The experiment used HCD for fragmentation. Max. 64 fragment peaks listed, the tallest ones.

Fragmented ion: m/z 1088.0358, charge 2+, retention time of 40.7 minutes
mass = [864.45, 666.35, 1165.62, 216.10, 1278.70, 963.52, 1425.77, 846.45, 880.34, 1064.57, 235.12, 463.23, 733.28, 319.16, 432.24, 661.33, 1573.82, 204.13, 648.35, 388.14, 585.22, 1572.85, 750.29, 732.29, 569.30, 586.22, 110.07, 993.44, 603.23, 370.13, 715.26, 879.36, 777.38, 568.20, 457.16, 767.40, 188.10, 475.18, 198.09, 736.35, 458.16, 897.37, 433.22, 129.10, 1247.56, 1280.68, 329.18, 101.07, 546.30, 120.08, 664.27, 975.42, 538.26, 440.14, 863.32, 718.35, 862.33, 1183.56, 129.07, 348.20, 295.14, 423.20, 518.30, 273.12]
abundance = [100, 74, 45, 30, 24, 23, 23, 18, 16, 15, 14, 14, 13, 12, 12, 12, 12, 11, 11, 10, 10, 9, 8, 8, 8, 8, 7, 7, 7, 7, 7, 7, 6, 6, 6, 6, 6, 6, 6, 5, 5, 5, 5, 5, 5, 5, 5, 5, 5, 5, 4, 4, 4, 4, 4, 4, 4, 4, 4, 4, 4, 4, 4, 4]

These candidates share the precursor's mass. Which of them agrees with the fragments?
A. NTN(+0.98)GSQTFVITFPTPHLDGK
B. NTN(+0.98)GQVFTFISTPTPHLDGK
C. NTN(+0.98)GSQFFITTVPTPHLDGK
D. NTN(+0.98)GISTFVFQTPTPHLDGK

NTN(+0.98)GSQFFITTVPTPHLDGK, option C. b and y ions with a match: 12 for A, 10 for B, 18 for C and 9 for D.

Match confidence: 0.98
Assignments: 204.13 -> y2, 319.16 -> y3, 432.24 -> y4, 569.30 -> y5, 666.35 -> y6, 767.40 -> y7, 864.45 -> y8, 963.52 -> y9, 1064.57 -> y10, 1165.62 -> y11, 1278.70 -> y12, 1425.77 -> y13, 1572.85 -> y14, 216.10 -> b2, 388.14 -> b4, 475.18 -> b5, 603.23 -> b6, 897.37 -> b8, 129.10 -> y1-H2O, 648.35 -> y6-H2O, 846.45 -> y8-H2O, 198.09 -> b2-H2O, 370.13 -> b4-H2O, 457.16 -> b5-H2O, 585.22 -> b6-H2O, 732.29 -> b7-H2O, 733.28 -> b7-NH3, 879.36 -> b8-H2O, 880.34 -> b8-NH3, 188.10 -> a2, 235.12 -> internal PH, 273.12 -> internal GSQ, 295.14 -> internal FF, 348.20 -> internal PHL, 423.20 -> internal QFF, 433.22 -> internal PTPH, 463.23 -> internal PHLD, 546.30 -> internal PTPHL, 661.33 -> internal PTPHLD, 101.07 -> Q immonium, 110.07 -> H immonium, 120.08 -> F immonium